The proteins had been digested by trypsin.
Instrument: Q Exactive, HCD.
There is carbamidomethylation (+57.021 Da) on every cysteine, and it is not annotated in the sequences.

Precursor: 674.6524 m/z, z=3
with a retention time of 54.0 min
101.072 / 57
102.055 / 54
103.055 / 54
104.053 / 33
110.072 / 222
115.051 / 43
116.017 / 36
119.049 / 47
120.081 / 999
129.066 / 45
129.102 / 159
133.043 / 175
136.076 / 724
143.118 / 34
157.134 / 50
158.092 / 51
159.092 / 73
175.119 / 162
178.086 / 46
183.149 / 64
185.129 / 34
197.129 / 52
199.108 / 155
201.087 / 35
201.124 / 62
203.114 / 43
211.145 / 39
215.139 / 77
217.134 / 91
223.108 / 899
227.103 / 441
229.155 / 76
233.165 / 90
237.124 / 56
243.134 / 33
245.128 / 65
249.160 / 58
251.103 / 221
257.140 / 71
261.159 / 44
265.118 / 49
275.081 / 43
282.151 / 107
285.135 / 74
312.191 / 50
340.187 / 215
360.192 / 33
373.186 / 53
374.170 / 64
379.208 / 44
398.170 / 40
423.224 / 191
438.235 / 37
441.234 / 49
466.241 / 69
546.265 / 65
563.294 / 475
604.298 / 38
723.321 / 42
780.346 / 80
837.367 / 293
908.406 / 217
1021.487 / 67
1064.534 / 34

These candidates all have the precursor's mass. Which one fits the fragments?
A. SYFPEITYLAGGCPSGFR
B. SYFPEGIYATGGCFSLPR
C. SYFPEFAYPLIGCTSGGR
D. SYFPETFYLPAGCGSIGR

It's A: SYFPEITYLAGGCPSGFR. b and y ions matched to peaks: 12 for A, 3 for B, 3 for C and 3 for D.

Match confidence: 99%
What each peak is: int. AG-CO at 101.072, imm. E at 102.055, int. GG at 115.051, imm. F at 120.081, int. AG at 129.066, imm. C(cam) at 133.043, imm. Y at 136.076, int. LA-CO at 157.134, y1-NH3 at 158.092, y1 at 175.119, int. LA at 185.129, int. IT-H2O at 197.129, int. PE-CO at 199.108, int. IT at 215.139, int. FP-CO at 217.134, a2 at 223.108, int. PE at 227.103, int. TY-CO at 237.124, int. EI at 243.134, int. FP at 245.128, b2 at 251.103, int. TY at 265.118, int. GGC at 275.081, y5++ at 282.151, int. PEI at 340.187, int. FPE at 374.170, y3 at 379.208, b3 at 398.170, int. PEIT at 441.234, y4 at 466.241, y5-NH3 at 546.265, y5 at 563.294, int. PEITY at 604.298, y6 at 723.321, y7 at 780.346, y8 at 837.367, y9 at 908.406, y10 at 1021.487